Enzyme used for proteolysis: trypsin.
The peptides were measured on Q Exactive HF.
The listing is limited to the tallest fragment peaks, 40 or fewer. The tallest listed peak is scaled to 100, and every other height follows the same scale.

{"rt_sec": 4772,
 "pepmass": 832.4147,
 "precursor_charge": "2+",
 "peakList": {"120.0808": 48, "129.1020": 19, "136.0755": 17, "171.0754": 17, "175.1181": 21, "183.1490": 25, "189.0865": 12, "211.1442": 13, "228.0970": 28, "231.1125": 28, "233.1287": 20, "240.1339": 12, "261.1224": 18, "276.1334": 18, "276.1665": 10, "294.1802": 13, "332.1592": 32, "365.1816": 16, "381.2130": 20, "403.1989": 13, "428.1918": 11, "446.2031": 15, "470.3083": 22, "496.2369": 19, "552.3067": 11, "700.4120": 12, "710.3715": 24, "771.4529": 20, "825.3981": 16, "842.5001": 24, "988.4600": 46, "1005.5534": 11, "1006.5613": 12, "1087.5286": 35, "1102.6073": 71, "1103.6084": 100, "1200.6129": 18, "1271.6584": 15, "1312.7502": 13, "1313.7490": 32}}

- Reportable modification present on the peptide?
  No, none to report.

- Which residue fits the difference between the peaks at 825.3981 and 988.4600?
  The gap comes to 163.0619. The residue that fits is tyrosine (Y), residue mass 163.0633.

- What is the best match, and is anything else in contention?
  1. STGFALVYDTLDYAK, probability 0.99

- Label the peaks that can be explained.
  immonium F	120.0808
y_1-H2O	129.1020
immonium Y	136.0755
b_2-H2O	171.0754
b_2	189.0865
b_3-H2O	228.0970
GFA internal	276.1334
y_3	381.2130
b_5-H2O	446.2031
y_4	496.2369
y_6	710.3715
y_7	825.3981
y_8	988.4600
y_9	1087.5286
y_10	1200.6129
y_11	1271.6584

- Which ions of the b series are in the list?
  b2.

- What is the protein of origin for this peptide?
  40S ribosomal protein S24 (DPMN_024520, A0A9D4RCD6), residues 70 to 84.

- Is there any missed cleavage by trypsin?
  Zero.